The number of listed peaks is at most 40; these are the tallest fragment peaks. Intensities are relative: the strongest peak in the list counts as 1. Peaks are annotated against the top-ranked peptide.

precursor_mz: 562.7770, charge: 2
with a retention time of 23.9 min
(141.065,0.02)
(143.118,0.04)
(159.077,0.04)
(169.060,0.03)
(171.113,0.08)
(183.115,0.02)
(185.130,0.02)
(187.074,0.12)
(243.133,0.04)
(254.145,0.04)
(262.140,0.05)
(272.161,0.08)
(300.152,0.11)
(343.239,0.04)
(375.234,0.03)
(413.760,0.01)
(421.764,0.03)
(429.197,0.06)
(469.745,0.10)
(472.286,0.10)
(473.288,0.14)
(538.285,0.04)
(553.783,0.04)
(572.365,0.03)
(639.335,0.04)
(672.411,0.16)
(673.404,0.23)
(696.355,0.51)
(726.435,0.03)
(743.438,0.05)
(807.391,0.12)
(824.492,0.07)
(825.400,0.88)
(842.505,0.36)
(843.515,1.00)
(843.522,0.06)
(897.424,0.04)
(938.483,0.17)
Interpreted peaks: 159.08 = a2+ | 169.06 = b2-H2O+ | 185.13 = internal AI | 187.07 = b2+ | 243.13 = internal IE | 262.14 = y2+ | 272.16 = a3+ | 300.15 = b3+ | 429.20 = b4+ | 469.75 = y8++ | 538.29 = y4+ | 639.34 = y5+ | 696.36 = y6+ | 807.39 = y7-H2O+ | 825.40 = y7+ | 938.48 = y8+
Possible sequences: {"DAIEGTYIDK": "firm"}
Mods: none | Formula: C49H77N11O19 | Bonds covered: 6 of 9 | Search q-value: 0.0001 | Residues whose order the peaks leave open: D1-A2, Y7-I8, D9-K10

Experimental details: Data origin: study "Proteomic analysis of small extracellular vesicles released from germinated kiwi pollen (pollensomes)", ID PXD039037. The biological source of the sample is Actinidia chinensis. Protease used: trypsin. Spectrometer: TripleTOF 6600.